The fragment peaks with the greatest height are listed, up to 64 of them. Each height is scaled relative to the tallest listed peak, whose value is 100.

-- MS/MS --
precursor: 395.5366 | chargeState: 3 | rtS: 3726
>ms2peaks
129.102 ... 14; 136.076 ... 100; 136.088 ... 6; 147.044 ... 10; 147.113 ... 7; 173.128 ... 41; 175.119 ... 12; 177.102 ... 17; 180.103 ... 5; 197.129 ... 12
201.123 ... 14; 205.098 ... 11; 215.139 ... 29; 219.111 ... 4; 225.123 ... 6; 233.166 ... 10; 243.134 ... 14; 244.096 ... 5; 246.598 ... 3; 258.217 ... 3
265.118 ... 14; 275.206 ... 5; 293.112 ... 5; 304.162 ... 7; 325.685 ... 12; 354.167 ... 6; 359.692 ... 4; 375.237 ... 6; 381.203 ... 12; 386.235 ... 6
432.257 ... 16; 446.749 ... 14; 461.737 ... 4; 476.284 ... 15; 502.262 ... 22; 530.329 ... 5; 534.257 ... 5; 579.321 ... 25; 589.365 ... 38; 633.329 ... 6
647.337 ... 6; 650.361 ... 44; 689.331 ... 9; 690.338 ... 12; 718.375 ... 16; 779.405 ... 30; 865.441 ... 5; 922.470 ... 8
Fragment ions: 136.076 = Imm-Y, 175.119 = y1, 215.139 = int. EL-CO, 219.111 = int. AF, 225.123 = int. EL-H2O, 243.134 = int. EL, 265.118 = a2, 293.112 = b2, 304.162 = y2, 325.685 = y5²⁺, 381.203 = y6-H2O²⁺, 432.257 = y3, 446.749 = y7²⁺, 502.262 = y8-H2O²⁺, 579.321 = y4, 650.361 = y5, 779.405 = y6
Match: YELEAFKER
Match probability: 0.99
Chemical formula: C54H81N13O17 | Precursor mass error: +0.5 ppm | Bonds covered: 7 of 8 | Protein's organism: Mus musculus
Probably mixed in: IFGFANEEKK (3+, m/z 394.88): 147.113 = y1, 275.206 = y2, 647.337 = y5, 718.375 = y6, 865.441 = y7, 922.470 = y8

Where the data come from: The biological source of the sample is Mus musculus. Proteins were subjected to digestion with trypsin. These are HCD spectra acquired on Orbitrap Exploris 480.